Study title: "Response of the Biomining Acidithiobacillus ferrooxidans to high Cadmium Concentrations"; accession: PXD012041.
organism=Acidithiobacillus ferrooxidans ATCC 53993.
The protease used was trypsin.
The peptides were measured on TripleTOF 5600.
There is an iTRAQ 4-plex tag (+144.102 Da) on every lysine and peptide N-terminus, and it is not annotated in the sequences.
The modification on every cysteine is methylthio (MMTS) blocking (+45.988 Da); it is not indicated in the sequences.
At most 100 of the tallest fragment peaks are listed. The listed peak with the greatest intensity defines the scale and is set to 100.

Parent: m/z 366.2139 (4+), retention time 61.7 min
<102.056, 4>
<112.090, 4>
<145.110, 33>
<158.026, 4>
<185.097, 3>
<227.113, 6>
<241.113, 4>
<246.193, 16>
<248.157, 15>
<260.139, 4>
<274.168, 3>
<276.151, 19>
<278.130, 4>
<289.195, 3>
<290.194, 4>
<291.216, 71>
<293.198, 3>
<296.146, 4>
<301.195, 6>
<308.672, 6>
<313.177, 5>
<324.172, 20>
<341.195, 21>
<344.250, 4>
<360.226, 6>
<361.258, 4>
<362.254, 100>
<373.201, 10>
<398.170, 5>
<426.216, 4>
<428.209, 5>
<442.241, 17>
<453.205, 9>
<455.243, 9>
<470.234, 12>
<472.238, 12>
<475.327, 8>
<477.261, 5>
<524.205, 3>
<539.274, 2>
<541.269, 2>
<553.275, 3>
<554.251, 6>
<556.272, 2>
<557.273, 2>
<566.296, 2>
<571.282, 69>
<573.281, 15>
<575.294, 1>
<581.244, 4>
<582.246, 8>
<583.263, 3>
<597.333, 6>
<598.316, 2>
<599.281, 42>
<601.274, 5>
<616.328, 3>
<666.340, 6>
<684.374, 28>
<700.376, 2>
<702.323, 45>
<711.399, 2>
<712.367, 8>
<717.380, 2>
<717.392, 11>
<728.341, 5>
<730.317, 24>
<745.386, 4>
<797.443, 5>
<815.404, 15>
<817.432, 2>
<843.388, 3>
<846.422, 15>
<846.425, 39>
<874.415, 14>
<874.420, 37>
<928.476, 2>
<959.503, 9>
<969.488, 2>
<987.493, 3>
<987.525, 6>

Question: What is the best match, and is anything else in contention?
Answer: MPSREELLAK
Est. probability: 0.99
Other candidates: nothing close

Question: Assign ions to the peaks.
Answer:
291.216 → y1
362.254 → y2
475.327 → y3
276.151 → b1
373.201 → b2
616.328 → b4
308.672 → b4 2+
745.386 → b5
874.420 → b6
987.493 → b7
598.316 → b4-H2O
728.341 → b5-NH3
969.488 → b7-H2O
248.157 → a1
717.380 → a5
846.425 → a6
341.195 → int(PSR)
470.234 → int(PSRE)
599.281 → int(PSREE)
712.367 → int(PSREEL)
102.056 → imm(E)
145.110 → cleaved tag

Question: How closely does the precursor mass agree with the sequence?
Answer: The calculated value is m/z 366.2139, and the resulting error is 0.0 ppm.

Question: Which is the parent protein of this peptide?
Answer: Large ribosomal subunit protein uL10 (rplJ, B5ELX0), residues 128 to 137.

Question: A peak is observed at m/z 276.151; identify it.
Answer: m/z 276.151 is b1: the first residue (M), charge 1+.

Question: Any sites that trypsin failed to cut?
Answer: Yes, 1; the enzyme did not cut after R4.